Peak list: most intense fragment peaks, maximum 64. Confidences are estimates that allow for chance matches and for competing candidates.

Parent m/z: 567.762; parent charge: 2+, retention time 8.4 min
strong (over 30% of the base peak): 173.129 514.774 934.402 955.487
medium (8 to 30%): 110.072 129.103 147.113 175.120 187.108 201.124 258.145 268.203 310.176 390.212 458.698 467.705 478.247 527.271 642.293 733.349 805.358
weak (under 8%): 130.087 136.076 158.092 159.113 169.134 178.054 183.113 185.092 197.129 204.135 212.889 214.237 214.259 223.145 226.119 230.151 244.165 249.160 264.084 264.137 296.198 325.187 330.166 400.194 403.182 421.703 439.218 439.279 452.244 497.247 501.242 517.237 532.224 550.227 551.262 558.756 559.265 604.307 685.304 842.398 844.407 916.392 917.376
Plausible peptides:
#1 TVEYDHGTGR - firm
Formula: C47H71N15O18
Share of listed intensity explained: 40%
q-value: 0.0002
From protein: Mammalian ependymin-related protein 1 (epdr1, Q6DH25)
Stretches of unproven order: G7-G9
Annotated peaks: 175.120 y1; 390.212 y4; 527.271 y5; 264.137 y5²⁺; 642.293 y6; 805.358 y7; 403.182 y7²⁺; 934.402 y8; 467.705 y8²⁺; 517.237 y9²⁺; 201.124 b2; 330.166 b3; 158.092 y1-NH3; 916.392 y8-H2O; 917.376 y8-NH3; 458.698 y8-H2O²⁺; 183.113 b2-H2O; 173.129 a2; 558.756 p-H2O²⁺; 110.072 imm. H; 136.076 imm. Y

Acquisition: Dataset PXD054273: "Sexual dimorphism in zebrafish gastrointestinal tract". In terms of species, the sample is from Danio rerio. GI tract homogenized in 1% SDS with sonication; proteins run ~2 cm into 12% SDS-PAGE, in-gel reduction, alkylation and trypsin digestion; peptides extracted with formic acid/acetonitrile; label-free LC-MS/MS on Q Exactive HF. The sample: material: gastrointestinal tract. Proteolytic enzyme: trypsin. Spectra were recorded on Q Exactive HF using HCD fragmentation.